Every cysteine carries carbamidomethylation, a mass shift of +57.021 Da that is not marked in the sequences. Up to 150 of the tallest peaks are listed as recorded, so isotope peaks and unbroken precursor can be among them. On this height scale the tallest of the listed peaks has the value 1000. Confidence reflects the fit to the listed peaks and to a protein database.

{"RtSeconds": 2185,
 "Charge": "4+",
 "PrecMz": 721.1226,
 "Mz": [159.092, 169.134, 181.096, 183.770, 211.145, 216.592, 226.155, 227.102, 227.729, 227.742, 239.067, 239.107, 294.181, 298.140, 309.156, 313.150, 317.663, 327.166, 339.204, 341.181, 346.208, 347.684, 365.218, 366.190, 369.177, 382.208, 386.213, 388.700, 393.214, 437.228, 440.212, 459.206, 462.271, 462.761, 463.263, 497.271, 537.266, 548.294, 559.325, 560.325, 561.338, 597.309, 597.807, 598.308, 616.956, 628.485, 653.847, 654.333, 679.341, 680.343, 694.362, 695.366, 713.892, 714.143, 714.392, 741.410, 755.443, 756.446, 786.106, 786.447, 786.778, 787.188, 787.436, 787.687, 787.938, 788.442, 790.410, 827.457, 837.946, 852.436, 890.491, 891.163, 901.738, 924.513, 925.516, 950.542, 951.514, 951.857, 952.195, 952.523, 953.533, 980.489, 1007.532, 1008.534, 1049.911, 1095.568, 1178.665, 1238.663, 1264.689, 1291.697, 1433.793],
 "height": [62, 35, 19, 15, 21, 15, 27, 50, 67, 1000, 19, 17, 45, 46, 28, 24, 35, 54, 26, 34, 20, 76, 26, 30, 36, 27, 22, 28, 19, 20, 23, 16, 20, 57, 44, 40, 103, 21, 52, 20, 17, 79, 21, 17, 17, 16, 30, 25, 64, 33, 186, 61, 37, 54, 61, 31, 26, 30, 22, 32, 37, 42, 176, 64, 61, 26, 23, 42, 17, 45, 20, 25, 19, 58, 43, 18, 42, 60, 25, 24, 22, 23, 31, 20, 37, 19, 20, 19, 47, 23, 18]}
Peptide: ANGNPKPTVQWLVNGDPLQSAPPNPNR - probable
Molecular formula: C126H197N39O39
Mass error: -0.6 ppm
Intensity explained: 15%
Bonds covered: 7 of 26
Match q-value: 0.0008
Annotation: y6 = 694.362, y5 = 597.309, y6^2 = 347.684, imm. W = 159.092, y6+i = 695.366, y8 = 852.436, b10 = 1007.532, b12^2 = 653.847, y9 = 980.489, y3 = 386.213, b10+i = 1008.534, y5+i = 598.308

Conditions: Proteins were subjected to digestion with trypsin. Fragmentation technique: HCD.